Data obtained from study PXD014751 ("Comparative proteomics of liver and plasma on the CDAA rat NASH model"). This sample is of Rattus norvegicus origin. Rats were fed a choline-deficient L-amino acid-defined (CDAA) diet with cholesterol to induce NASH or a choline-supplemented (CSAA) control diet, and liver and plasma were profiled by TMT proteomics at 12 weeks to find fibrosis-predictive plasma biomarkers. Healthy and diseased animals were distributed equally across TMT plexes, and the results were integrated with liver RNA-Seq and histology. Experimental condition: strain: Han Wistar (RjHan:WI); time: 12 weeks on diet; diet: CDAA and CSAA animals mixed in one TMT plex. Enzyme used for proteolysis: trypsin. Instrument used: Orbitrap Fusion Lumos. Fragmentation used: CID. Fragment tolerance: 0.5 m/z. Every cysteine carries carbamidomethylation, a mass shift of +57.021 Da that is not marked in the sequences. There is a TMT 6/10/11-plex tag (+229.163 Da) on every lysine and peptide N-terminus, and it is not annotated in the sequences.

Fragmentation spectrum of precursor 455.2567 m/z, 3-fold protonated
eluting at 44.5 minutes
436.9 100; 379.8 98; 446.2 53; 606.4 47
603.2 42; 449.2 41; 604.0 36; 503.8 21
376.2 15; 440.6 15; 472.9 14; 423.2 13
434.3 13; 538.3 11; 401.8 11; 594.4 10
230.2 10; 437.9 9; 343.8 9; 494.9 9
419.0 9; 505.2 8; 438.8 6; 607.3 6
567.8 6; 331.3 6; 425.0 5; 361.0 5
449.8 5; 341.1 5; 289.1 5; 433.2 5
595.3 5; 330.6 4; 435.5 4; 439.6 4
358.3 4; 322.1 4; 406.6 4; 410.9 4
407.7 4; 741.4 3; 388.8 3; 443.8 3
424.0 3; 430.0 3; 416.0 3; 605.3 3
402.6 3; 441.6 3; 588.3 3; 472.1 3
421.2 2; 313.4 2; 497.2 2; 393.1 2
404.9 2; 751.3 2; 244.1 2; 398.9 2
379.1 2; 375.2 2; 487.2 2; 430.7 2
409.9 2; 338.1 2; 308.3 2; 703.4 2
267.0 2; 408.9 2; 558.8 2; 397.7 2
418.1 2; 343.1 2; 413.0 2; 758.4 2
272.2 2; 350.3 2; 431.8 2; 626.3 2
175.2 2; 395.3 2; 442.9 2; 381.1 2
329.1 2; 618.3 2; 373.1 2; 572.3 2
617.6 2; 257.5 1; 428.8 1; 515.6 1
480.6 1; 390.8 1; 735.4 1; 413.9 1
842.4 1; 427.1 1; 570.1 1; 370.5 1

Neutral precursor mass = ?
1362.748 Da. Working: subtract the proton mass 1.00728 from the m/z, then multiply by 3.

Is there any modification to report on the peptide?
Negative.

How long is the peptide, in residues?
Number of residues: 7.

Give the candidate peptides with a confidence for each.
1. QREDTEK, 98%

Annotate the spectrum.
376.2 is y1, 379.8 is b4^2+, 449.2 is precursor-H2O^3+, 494.9 is b6^2+ or y6-H2O^2+, 503.8 is y6^2+, 505.2 is y2, 588.3 is y3-H2O, 606.4 is y3, 607.3 is y3 isotope

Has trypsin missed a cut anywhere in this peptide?
1, located after R2.